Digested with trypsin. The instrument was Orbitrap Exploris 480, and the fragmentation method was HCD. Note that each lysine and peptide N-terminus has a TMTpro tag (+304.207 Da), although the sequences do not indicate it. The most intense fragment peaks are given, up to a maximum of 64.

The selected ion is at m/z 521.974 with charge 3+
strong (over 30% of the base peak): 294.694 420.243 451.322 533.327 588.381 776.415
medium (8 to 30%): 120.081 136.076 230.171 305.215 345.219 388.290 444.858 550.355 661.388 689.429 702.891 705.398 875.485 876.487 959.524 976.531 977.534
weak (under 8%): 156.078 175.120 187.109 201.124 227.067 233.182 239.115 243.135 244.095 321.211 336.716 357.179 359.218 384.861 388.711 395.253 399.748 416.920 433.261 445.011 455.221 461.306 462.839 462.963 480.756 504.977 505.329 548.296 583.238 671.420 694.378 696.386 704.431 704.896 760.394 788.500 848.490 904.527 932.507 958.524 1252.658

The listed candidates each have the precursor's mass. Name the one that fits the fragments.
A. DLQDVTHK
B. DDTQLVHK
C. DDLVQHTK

It is A, DLQDVTHK. Matched b and y ions stand at 12 for A, 5 for B and 5 for C.

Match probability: 99%
Explained peaks:
201.124 internal VT
239.115 internal TH
244.095 internal QD
294.694 y(2)++
305.215 tag ion
345.219 y(3)++
357.179 internal LQD
420.243 b(1)+
451.322 y(1)+
505.329 a(2)+
533.327 b(2)+
548.296 b(7)-H2O++
588.381 y(2)+
661.388 b(3)+
671.420 y(3)-H2O+
689.429 y(3)+
776.415 b(4)+
788.500 y(4)+
875.485 b(5)+
958.524 b(6)-H2O+
976.531 b(6)+